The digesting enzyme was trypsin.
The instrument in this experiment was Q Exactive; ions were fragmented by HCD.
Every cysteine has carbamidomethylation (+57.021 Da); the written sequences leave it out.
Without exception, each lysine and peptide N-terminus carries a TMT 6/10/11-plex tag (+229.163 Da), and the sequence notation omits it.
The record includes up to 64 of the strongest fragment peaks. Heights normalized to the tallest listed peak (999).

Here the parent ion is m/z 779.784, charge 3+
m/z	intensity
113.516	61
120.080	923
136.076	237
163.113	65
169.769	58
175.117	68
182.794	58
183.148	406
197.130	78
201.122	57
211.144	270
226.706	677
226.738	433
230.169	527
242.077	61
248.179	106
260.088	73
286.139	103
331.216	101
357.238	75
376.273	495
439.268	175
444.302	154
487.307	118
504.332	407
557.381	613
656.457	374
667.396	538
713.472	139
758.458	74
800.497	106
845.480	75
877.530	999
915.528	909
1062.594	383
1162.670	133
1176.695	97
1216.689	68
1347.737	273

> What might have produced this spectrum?
TLLVGSDFIGDIPLYQK
How sure: confident

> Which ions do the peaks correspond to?
y5	877.530
immonium F	120.080
b7	915.528
b3	557.381
y3	667.396
cleaved tag	230.169
y1	376.273
y2	504.332
int IP-CO	183.148
b8	1062.594
b4	656.457
b11	1347.737
int IP	211.144
immonium Y	136.076
y5++	439.268
b2	444.302
b5	713.472
y8	1162.670
y2-NH3	487.307
b6	800.497
int IGD	286.139
b1	331.216
int GSD	260.088
int GSD-H2O	242.077

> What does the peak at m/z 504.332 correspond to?
m/z 504.332 is y2: the last 2 residues (QK), charge 1+.